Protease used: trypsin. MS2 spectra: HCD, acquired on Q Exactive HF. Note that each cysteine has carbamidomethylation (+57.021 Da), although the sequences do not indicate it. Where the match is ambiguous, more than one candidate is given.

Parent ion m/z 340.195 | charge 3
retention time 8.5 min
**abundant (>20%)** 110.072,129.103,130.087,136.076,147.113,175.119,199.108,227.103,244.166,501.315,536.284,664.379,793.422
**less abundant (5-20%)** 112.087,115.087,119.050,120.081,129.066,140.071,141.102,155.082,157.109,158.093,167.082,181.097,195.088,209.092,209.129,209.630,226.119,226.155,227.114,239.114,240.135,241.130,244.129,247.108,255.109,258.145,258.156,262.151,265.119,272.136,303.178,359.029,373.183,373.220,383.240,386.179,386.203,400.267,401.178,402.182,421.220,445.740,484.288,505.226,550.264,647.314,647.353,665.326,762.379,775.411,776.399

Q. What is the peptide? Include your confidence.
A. KPEYTRPK (confidence 0.99)

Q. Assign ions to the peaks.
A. 147.113 = y1+, 244.166 = y2+, 400.267 = y3+, 501.315 = y4+, 664.379 = y5+, 793.422 = y6+, 445.740 = y7++, 226.155 = b2+, 775.411 = b6+, 129.103 = y1-H2O+, 130.087 = y1-NH3+, 383.240 = y3-NH3+, 484.288 = y4-NH3+, 647.353 = y5-NH3+, 776.399 = y6-NH3+, 209.129 = b2-NH3+, 421.220 = internal YTR, 550.264 = internal EYTR, 647.314 = internal PEYTR, 112.087 = imm. R-NH3, 136.076 = imm. Y